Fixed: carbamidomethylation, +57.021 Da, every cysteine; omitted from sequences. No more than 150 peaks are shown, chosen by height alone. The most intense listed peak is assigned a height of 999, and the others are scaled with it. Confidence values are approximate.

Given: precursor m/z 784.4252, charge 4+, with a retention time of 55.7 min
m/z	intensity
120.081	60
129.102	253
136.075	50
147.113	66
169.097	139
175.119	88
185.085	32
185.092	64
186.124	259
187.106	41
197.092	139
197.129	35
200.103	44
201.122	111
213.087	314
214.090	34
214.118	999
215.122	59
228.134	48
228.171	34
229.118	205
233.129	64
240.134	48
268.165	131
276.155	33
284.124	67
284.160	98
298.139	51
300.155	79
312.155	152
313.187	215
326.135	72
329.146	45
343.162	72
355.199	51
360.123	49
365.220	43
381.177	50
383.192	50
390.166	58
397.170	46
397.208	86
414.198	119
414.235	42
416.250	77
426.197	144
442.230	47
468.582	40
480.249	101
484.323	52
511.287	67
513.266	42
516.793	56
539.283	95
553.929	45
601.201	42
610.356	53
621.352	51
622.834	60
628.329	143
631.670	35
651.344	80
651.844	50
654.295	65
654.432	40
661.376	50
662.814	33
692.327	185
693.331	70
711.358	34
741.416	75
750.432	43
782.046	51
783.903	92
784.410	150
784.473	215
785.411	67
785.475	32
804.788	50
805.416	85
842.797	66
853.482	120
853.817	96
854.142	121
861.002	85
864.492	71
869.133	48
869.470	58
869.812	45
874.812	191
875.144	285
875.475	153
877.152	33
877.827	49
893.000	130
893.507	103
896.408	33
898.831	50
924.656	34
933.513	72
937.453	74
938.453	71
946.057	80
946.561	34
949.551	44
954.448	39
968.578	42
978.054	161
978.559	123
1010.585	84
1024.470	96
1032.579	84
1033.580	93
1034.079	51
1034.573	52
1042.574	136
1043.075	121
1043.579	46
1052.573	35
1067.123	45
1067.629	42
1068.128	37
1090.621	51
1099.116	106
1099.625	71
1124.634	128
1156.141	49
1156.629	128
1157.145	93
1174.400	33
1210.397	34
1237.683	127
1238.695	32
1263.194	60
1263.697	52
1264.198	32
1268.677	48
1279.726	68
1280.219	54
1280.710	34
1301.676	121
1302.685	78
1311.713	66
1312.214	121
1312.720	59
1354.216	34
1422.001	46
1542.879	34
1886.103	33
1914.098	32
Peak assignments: [(129.102, "y_1-H2O"), (147.113, "y_1"), (169.097, "int AP"), (185.092, "int PD-CO"), (186.124, "a_2"), (187.106, "int SV"), (197.092, "b_2-NH3"), (201.122, "int VE-CO"), (213.087, "int PD"), (214.090, "int PD isotope"), (214.118, "b_2"), (215.122, "b_2 isotope"), (228.134, "int NL"), (228.171, "y_2-H2O"), (229.118, "int VE"), (284.124, "int APD"), (298.139, "y_5++"), (300.155, "int VEA"), (312.155, "int PDV"), (313.187, "b_3"), (329.146, "int DVN"), (343.162, "int NVE"), (360.123, "int PDM[Oxidation]"), (383.192, "int APDV"), (397.208, "int VEAP"), (414.198, "int NVEA"), (414.235, "a_4"), (416.250, "y_4-CH4SO"), (426.197, "int PDVN"), (442.230, "b_4"), (480.249, "y_4"), (513.266, "b_5"), (516.793, "y_9++"), (539.283, "int PDVNL"), (622.834, "y_11++"), (628.329, "y_6-CH4SO"), (651.344, "y_12++"), (651.844, "y_12++ isotope"), (692.327, "y_6"), (693.331, "y_6 isotope"), (741.416, "y_7-CH4SO"), (805.416, "y_7"), (861.002, "y_17-CH4SO++"), (864.492, "y_16++"), (874.812, "y_25+++"), (875.144, "y_25+++ isotope"), (875.475, "y_25+++ 2nd isotope"), (893.000, "y_17++"), (893.507, "y_17++ isotope"), (933.513, "y_8"), (946.057, "y_19-CH4SO++"), (946.561, "y_19-CH4SO++ isotope"), (949.551, "y_18++"), (968.578, "y_9-CH4SO"), (978.054, "y_19++"), (978.559, "y_19++ isotope"), (1032.579, "y_9"), (1033.580, "y_20-H2O++"), (1034.079, "y_20-H2O++ isotope"), (1034.573, "y_20-H2O++ 2nd isotope"), (1042.574, "y_20++"), (1043.075, "y_20++ isotope"), (1043.579, "y_20++ 2nd isotope"), (1067.123, "y_21-CH4SO++"), (1067.629, "y_21-CH4SO++ isotope"), (1068.128, "y_21-CH4SO++ 2nd isotope"), (1099.116, "y_21++"), (1099.625, "y_21++ isotope"), (1156.141, "y_22++"), (1156.629, "b_23-H2O++"), (1237.683, "y_12-CH4SO"), (1238.695, "y_12-CH4SO isotope"), (1263.194, "y_24++"), (1263.697, "y_24++ isotope"), (1264.198, "y_24++ 2nd isotope"), (1301.676, "y_12"), (1302.685, "y_12 isotope"), (1311.713, "y_25++"), (1312.214, "y_25++ isotope"), (1312.720, "y_25++ 2nd isotope")]
Proposed sequence: VNVEAPDVNLEGLGGKLKGPDVKLPDM[Oxidation]SVK
Confidence: almost certain
Modifications: oxidation on M27 | Formula: C137H232N36O45S | Explained intensity: 67% | Bonds covered: 21 of 29 | From protein: Neuroblast differentiation-associated protein AHNAK (AHNAK, Q09666) | Taxon: Homo sapiens | Measured neutral mass: 3133.672 Da | Order not fixed by the main ion series: V1-N2, D7-V8, G15-K18, P20-D21, M27-V29

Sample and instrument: Sample: Homo sapiens. Sample conditions: clinical group: histologically normal; time: fetal; material: ovary; extract: basic reversed-phase peptide fractionation; method: basic reversed-phase fractionation, LTQ Orbitrap Elite; fraction: 17. The digestion used trypsin. Fragmentation technique: HCD.